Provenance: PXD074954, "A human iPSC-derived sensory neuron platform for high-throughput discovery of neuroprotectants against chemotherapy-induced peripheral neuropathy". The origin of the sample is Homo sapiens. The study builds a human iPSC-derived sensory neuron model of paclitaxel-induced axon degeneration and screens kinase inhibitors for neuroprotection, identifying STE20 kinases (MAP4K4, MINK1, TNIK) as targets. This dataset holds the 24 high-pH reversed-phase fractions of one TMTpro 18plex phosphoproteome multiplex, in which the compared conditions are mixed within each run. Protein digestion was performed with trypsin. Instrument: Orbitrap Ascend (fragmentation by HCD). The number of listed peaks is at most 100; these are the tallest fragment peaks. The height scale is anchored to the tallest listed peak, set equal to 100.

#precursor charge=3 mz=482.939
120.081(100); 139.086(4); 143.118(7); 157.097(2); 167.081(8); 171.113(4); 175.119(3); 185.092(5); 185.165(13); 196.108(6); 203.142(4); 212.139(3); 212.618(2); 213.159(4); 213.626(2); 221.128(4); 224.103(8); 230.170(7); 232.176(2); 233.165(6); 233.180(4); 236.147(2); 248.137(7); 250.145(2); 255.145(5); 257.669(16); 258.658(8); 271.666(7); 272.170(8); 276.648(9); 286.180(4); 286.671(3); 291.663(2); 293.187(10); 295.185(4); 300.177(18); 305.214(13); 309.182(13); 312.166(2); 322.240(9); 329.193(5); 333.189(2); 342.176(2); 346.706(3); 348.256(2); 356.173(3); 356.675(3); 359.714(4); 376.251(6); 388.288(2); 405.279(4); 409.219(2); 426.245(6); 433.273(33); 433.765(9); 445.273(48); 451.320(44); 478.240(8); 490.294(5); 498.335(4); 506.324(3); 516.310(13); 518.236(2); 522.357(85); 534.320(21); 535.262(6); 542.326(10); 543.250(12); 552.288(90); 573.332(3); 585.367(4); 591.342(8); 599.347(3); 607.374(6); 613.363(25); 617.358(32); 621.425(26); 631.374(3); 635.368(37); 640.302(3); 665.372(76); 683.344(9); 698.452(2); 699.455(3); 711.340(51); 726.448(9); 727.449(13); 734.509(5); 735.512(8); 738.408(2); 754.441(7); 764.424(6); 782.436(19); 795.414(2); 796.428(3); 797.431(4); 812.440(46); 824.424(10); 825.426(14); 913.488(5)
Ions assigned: y1 175.119, y2 272.170, y3 329.193, y4 426.245, y4^2 213.626, y5^2 248.137, y6 552.288, y6^2 276.648, y7 665.372, y7^2 333.189, y8 812.440, y9 913.488, b1 433.273, b2 534.320, b3 635.368, b4 782.436, y2-NH3 255.145, y3-NH3 312.166, y4-NH3 409.219, y5-NH3 478.240, y6-NH3 535.262, y8-NH3 795.414, b2-H2O 516.310, b3-H2O 617.358, b4-H2O 764.424, a1 405.279, a2 506.324, a3 607.374, a4 754.441, internal-S(-18.01)P-CO 139.086, internal-LG-CO 143.118, internal-S(-18.01)P 167.081, internal-LG 171.113, internal-GS(-18.01)P 224.103, Imm-F 120.081, whole tag 305.214
Peptide call: (+304.21)-QTTFLGS(-18.01)PGPR (0.90)
Molecular formula: C59[13C]7H104N16[15N]2O18
Intensity explained: 50%
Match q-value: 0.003
From protein: Oxysterol-binding protein-related protein 5 (OSBPL5, Q9H0X9)
Position in protein: 741-751
Measured neutral mass: 1445.795 Da
Residues whose order the peaks leave open: none